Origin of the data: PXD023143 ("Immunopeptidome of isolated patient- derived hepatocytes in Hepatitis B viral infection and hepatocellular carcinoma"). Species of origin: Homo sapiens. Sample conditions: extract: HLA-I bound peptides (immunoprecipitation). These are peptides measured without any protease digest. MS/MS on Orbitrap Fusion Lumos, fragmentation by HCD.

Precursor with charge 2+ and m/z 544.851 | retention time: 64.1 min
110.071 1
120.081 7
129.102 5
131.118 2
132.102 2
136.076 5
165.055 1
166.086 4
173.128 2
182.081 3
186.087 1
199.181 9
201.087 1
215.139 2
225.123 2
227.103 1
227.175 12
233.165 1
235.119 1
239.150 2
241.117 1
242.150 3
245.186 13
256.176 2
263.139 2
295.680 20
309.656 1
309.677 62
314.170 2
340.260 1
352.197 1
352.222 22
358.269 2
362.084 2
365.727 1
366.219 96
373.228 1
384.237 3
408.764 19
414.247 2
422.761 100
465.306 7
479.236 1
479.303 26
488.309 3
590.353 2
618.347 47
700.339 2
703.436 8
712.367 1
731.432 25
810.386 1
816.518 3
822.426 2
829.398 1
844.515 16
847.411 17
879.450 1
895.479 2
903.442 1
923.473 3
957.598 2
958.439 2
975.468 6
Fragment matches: y1 = 132.102, y2 = 245.186, y3 = 358.269, b2 = 256.176, b3 = 384.237, b5 = 618.347, b5++ = 309.677, b6 = 731.432, b6++ = 366.219, b7 = 844.515, b7++ = 422.761, b8 = 957.598, b8++ = 479.303, y2-H2O = 227.175, y3-H2O = 340.260, b2-NH3 = 239.150, b7-NH3++ = 414.247, a5 = 590.353, a6 = 703.436, a7 = 816.518, PH internal = 235.119, imm H = 110.071
What it could be: {"VRQPHILLL": "99%"}
Chemical formula: C51H89N15O11
Monoisotopic mass: 1087.6866 Da
Matched intensity: 72%
Bonds covered: 6 of 8
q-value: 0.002
Protein match: ATP-dependent translocase ABCB1 (ABCB1, P08183)
Measured neutral mass: 1087.687 Da
Order not shown by the fragments: V1-R2, P4-H5
Apparently also in the isolation window: IQFRYGGTF [z=2] - y1 = 166.086, b2 = 242.150, y6 = 700.339, b7 = 822.426, y7 = 847.411, b8 = 923.473, y8 = 975.468